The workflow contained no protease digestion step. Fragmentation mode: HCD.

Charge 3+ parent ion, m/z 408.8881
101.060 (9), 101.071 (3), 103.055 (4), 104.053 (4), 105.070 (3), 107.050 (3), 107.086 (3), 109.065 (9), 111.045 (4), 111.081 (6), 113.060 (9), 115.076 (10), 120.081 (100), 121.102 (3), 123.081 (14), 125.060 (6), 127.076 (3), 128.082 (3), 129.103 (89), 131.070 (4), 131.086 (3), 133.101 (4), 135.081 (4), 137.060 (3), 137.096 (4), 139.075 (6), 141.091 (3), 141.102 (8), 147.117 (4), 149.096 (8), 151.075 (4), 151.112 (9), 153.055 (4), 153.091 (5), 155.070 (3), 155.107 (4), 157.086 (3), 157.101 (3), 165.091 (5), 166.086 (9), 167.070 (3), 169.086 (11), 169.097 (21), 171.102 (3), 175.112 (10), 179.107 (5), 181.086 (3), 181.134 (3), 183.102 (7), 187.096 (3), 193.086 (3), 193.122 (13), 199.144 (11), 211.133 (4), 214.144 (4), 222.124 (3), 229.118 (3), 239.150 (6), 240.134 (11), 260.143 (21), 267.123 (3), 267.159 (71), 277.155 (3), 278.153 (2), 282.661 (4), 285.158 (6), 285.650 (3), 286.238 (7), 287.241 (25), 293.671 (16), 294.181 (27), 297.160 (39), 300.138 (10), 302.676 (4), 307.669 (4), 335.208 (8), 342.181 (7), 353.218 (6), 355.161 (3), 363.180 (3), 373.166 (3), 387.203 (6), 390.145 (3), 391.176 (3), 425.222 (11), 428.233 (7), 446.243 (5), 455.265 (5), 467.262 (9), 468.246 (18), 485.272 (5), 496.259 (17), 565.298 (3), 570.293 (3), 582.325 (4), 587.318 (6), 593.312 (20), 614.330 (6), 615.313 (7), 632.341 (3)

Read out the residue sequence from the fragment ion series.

From precursor m/z 408.8881 and charge 3+, the neutral mass comes to 1223.642 Da.

y-ion series, C-terminus onward, starting at 19.018 (water plus a proton):
y1 166.086: +147.068 = F
y2 294.181: +128.095 = K
y3 425.222: +131.041 = M
y4 496.259: +71.037 = A
y5 593.312: +97.053 = P
The last y ion falls 631.34 short of MH+, which corresponds to residues left unassigned

We read the b series from the N-terminus, starting from a proton (1.007):
b? 485.272: +484.265 = residues left unassigned
b? 632.341: +147.069 = F

From these steps alone: <gap 484.265>FPAMKF.

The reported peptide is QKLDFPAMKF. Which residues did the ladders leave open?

484.265 Da is QKLD, whose residues add up to 484.265.
Total: 1223.637 Da calculated, 1223.642 Da from the precursor.

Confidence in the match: almost certain, 99%
Assignments:
166.086 → y(1) +F
294.181 → y(2) +K
425.222 → y(3) +M
496.259 → y(4) +A
593.312 → y(5) +P
297.160 → y(5)²⁺
485.272 → b(4)
632.341 → b(5) +F
277.155 → y(2)-NH3
239.150 → b(2)-H2O
240.134 → b(2)-NH3
353.218 → b(3)-NH3
467.262 → b(4)-H2O
468.246 → b(4)-NH3
614.330 → b(5)-H2O
615.313 → b(5)-NH3
307.669 → b(5)-H2O²⁺
101.071 → a(1)
300.138 → int(PAM)
428.233 → int(PAMK)
104.053 → Imm-M
120.081 → Imm-F